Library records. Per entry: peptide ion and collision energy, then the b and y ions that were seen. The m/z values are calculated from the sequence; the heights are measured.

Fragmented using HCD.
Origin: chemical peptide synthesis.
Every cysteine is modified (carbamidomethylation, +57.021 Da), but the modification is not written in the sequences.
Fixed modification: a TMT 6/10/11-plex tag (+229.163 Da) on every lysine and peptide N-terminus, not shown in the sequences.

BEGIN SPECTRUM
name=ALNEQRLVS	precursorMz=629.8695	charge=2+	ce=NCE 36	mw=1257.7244
Peak	Product m/z	abundance	ion
1	205.118	62	y2
2	301.207	438	b1
3	414.291	375	b2
4	471.272	1000	b6++
5	527.814	562	b7++
6	528.334	625	b3
7	577.348	500	b8++
8	602.362	625	y5
9	657.377	875	b4
10	731.405	62	y6
11	785.435	312	b5
12	845.448	188	y7
13	958.532	312	y8
END SPECTRUM

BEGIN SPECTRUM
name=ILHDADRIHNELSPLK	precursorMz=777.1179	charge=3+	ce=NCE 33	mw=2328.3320
Peak	Product m/z	abundance	ion
1	343.254	714	b1
2	354.716	48	b4++
3	376.276	1000	y1
4	456.338	333	b2
5	489.360	286	y2
6	525.798	71	b7++
7	586.413	571	y3
8	593.397	71	b3
9	673.445	381	y4
10	707.891	71	b10++
11	708.424	357	b4
12	718.433	238	y10++
13	772.413	190	b11++
14	786.529	143	y5
15	811.465	286	y12++
16	828.955	71	b12++
17	868.978	95	y13++
18	872.471	71	b13++
19	894.488	214	b6
20	915.571	71	y6
21	937.508	143	y14++
22	994.050	143	y15++
23	1029.614	119	y7
24	1050.589	119	b7
25	1166.673	95	y8
26	1279.757	119	y9
END SPECTRUM

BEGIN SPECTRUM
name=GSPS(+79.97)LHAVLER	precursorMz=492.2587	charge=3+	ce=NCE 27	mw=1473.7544
Peak	Product m/z	abundance	ion
1	175.119	200	y1
2	304.162	40	y2
3	362.709	590	y6++
4	374.224	60	b2
5	417.246	290	y3
6	419.251	270	y7++
7	444.713	90	b6++
8	471.276	40	b3
9	480.231	40	b7++
10	516.314	550	y4
11	529.765	40	b8++
12	586.307	20	b9++
13	587.351	1000	y5
14	650.829	20	b10++
15	724.410	100	y6
END SPECTRUM

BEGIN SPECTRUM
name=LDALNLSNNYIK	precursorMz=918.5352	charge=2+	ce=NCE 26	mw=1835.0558
Peak	Product m/z	abundance	ion
1	343.254	320	b1
2	376.276	910	y1
3	458.281	1000	b2
4	489.360	260	y2
5	529.318	270	b3
6	642.402	450	b4
7	652.423	150	y3
8	756.445	420	b5
9	766.466	150	y4
10	869.529	520	b6
11	880.509	200	y5
12	956.561	150	b7
13	967.541	570	y6
14	1070.604	100	b8
15	1080.625	280	y7
16	1184.647	180	b9
17	1194.668	470	y8
18	1307.752	210	y9
19	1347.711	250	b10
20	1378.789	600	y10
21	1460.795	520	b11
22	1493.816	270	y11
END SPECTRUM

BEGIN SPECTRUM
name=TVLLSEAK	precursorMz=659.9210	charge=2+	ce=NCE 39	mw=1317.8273
Peak	Product m/z	abundance	ion
1	331.218	890	b1
2	376.276	470	y1
3	430.286	950	b2
4	447.313	640	y2
5	543.370	1000	b3
6	576.355	270	y3
7	656.454	570	b4
8	663.387	860	y4
9	743.486	210	b5
10	776.472	510	y5
11	872.529	240	b6
12	889.556	410	y6
13	943.566	120	b7
14	988.624	230	y7
END SPECTRUM

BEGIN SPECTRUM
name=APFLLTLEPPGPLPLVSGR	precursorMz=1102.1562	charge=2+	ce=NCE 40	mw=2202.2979
Peak	Product m/z	abundance	ion
1	175.119	40	y1
2	232.140	20	y2
3	301.207	420	b1
4	319.172	40	y3
5	398.260	60	b2
6	418.241	30	y4
7	531.325	10	y5
8	545.328	240	b3
9	628.378	100	y6
10	658.413	270	b4
11	741.462	10	y7
12	771.497	200	b5
13	838.515	40	y8
14	872.544	150	b6
15	895.536	80	y9
16	985.628	60	b7
17	992.589	120	y10
18	1089.641	1000	y11
19	1114.671	110	b8
20	1218.684	70	y12
21	1331.768	70	y13
22	1432.816	110	y14
23	1545.900	80	y15
24	1658.984	30	y16
25	1806.052	10	y17
26	1903.105	90	y18
END SPECTRUM

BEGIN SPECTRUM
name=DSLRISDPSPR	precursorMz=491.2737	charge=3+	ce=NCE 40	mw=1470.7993
Peak	Product m/z	abundance	ion
1	175.119	140	y1
2	228.632	20	y4++
3	272.172	110	y2
4	345.197	100	b1
5	351.211	130	b4++
6	359.204	40	y3
7	407.753	10	b5++
8	432.229	160	b2
9	451.269	50	b6++
10	456.257	1000	y4
11	508.782	620	b7++
12	545.313	90	b3
13	557.309	20	b8++
14	564.312	10	y10++
15	600.825	30	b9++
16	658.315	30	y6
17	771.400	20	y7
END SPECTRUM

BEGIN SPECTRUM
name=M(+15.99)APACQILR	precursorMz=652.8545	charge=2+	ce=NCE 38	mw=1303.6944
Peak	Product m/z	abundance	ion
1	175.119	1000	y1
2	288.203	100	y2
3	345.192	30	y5++
4	377.206	270	b1
5	401.287	70	y3
6	429.237	60	y7++
7	448.243	190	b2
8	529.346	90	y4
9	616.333	200	b4
10	689.376	60	y5
11	760.413	50	y6
12	776.363	80	b5
13	857.466	710	y7
14	904.422	130	b6
15	928.503	590	y8
16	1017.506	60	b7
END SPECTRUM